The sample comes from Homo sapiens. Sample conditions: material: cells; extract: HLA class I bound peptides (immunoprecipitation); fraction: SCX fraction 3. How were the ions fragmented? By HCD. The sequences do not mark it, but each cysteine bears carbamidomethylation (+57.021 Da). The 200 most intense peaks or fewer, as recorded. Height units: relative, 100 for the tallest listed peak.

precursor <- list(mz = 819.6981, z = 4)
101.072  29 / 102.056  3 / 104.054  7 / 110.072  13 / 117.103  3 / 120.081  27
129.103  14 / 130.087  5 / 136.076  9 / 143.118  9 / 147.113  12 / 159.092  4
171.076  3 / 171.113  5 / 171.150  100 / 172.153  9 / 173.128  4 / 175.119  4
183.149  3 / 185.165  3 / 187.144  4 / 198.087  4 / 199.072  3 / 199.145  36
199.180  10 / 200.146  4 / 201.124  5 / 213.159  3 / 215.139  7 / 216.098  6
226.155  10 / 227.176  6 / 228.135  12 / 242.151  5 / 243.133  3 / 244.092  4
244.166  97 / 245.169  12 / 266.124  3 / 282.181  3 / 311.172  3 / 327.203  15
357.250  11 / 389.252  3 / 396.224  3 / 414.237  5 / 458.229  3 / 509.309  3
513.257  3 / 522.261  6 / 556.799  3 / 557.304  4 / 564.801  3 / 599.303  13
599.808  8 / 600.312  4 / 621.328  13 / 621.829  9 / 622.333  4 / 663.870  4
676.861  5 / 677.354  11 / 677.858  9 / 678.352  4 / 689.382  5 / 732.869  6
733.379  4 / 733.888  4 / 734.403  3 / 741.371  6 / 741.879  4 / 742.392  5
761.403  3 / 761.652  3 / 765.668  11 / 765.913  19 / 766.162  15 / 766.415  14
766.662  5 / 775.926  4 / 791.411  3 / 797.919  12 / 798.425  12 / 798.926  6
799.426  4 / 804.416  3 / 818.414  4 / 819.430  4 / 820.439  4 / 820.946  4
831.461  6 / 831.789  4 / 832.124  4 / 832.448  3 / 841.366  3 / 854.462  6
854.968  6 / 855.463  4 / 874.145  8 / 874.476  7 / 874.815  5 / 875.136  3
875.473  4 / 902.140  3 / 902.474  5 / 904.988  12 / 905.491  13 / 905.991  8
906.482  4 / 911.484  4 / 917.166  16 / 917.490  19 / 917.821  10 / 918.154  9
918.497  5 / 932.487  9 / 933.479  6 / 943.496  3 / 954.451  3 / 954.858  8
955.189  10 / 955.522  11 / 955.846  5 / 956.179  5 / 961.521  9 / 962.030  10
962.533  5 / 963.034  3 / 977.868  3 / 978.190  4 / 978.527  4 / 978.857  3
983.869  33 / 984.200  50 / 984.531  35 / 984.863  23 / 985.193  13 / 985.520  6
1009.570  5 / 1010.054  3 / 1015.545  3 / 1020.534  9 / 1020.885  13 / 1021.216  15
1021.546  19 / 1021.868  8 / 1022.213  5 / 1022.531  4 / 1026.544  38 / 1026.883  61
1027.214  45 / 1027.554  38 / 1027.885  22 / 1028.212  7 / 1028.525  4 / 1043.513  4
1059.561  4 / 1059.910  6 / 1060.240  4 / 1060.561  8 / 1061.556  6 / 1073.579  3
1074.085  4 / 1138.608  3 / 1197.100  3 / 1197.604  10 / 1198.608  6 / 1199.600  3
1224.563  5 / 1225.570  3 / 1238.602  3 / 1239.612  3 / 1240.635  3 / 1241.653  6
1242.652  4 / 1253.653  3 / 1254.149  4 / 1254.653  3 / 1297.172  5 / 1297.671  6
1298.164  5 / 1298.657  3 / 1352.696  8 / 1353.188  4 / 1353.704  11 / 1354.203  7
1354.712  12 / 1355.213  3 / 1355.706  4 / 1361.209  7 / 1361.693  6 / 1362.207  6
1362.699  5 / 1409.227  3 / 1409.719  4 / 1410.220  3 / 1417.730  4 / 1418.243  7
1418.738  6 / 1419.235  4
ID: VVQSLEQTAREILTLLQGVHQGAGFQDIPK (prob. 0.99)
Modified residues: none | Mass error: -1.2 ppm | Explained intensity: 67% | Cleavages seen: 22 of 29
Peak labels:
171.150,a2
244.166,y2
1026.883,y28^3 isotope
984.200,y27^3 isotope
1027.214,y28^3 2nd isotope
1026.544,y28^3
1027.554,y28^3 3rd isotope
199.145,b2
984.531,y27^3 2nd isotope
983.869,y27^3
101.072,Q immonium
120.081,F immonium
984.863,y27^3 3rd isotope
917.166,y25^3
327.203,b3
129.103,y1-18
621.328,b11^2
905.491,y17^2 isotope
110.072,H immonium
599.303,y11^2
147.113,y1
798.425,y15^2 isotope
245.169,y2 isotope
904.988,y17^2
228.135,internal VQ
1354.712,y13 isotope
797.919,y15^2
1353.704,y13
357.250,y3
677.354,y13^2
955.522,y26^3 2nd isotope
1197.604,y11
955.189,y26^3 isotope
962.030,y18^2 isotope
226.155,y2-18
961.521,y18^2
621.829,b11^2 isotope
172.153,a2 isotope
677.858,y13^2 isotope
932.487,y9
954.858,y26^3
874.145,y24^3
599.808,y11^2 isotope
905.991,y17^2 2nd isotope
1060.561,y10
874.476,y24^3 isotope
215.139,internal LT
216.098,internal QS
1241.653,b11
1198.608,y11 isotope
854.462,y16^2
798.926,y15^2 2nd isotope
1061.556,y10 isotope
732.869,y14-17^2
854.968,y16^2 isotope
522.261,y10-17^2
831.461,y23^3
741.371,y14^2
874.815,y24^3 2nd isotope
201.124,internal SL
130.087,y1-17
1009.570,y19-17^2
962.533,y18^2 2nd isotope
414.237,b4
242.151,internal LQ
831.789,y23^3 isotope
198.087,internal QS-18
622.333,b11^2 2nd isotope
855.463,y16^2 2nd isotope
1043.513,y10-17
557.304,b10^2 isotope
775.926,b14-18^2
200.146,b2 isotope
1059.561,y29^3
187.144,internal LT-28
244.092,internal QD
600.312,y11^2 2nd isotope
1355.706,y13 2nd isotope
1242.652,b11 isotope
799.426,y15^2 3rd isotope
173.128,internal SL-28
741.879,y14^2 isotope
832.124,y23^3 2nd isotope
1074.085,y20-18^2 isotope
396.224,b4-18
102.056,E immonium
556.799,b10^2
734.403,b13^2
1073.579,y20-18^2
804.416,y7
458.229,y9-17^2
963.034,y18^2 3rd isotope
509.309,b5-18
243.133,internal LE
266.124,internal HQ
Probable co-eluting peptide: LIESLSQMLSMGFSDEGGWLTR (3+, m/z 819.73): y1 175.119, b2 227.176, y3 389.252, y7 818.414, b9 1015.545, y11 1224.563